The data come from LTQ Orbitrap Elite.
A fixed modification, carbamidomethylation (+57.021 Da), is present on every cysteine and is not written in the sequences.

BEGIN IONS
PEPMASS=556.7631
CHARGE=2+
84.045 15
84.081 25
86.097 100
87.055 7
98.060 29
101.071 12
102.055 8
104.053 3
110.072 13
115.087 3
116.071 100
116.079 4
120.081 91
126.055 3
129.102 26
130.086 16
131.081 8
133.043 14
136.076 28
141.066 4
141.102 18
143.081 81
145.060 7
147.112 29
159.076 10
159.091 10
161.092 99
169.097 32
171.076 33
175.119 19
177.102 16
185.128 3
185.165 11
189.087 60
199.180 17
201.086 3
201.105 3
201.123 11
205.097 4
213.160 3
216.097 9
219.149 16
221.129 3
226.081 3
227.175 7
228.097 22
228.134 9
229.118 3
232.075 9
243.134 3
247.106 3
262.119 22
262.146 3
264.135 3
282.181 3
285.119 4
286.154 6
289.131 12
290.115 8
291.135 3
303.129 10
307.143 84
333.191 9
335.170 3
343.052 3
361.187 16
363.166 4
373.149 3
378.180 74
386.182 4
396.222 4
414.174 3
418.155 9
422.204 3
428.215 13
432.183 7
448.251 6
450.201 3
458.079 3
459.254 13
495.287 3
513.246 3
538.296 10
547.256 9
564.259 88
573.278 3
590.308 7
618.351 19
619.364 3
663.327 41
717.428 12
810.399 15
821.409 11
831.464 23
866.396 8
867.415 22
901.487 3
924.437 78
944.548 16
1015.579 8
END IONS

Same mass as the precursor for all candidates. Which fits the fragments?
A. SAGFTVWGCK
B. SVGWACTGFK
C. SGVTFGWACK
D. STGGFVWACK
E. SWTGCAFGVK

Option D, STGGFVWACK.

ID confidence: very high, 99%
Assignments: [(147.112, "y1"), (307.143, "y2"), (378.180, "y3"), (564.259, "y4"), (663.327, "y5"), (810.399, "y6"), (867.415, "y7"), (924.437, "y8"), (513.246, "y9++"), (189.087, "b2"), (303.129, "b4"), (450.201, "b5"), (129.102, "y1-H2O"), (130.086, "y1-NH3"), (289.131, "y2-H2O"), (290.115, "y2-NH3"), (171.076, "b2-H2O"), (228.097, "b3-H2O"), (285.119, "b4-H2O"), (432.183, "b5-H2O"), (161.092, "a2"), (422.204, "a5"), (131.081, "internal-TG-CO"), (141.066, "internal-TG-H2O"), (159.076, "internal-TG"), (177.102, "internal-GF-CO"), (205.097, "internal-GF"), (216.097, "internal-TGG"), (232.075, "internal-AC"), (262.119, "internal-GGF"), (286.154, "internal-VW"), (361.187, "internal-GGFV"), (363.166, "internal-TGGF"), (418.155, "internal-WAC"), (84.081, "imm K-NH3"), (120.081, "imm F"), (133.043, "imm C(cam)"), (159.091, "imm W")]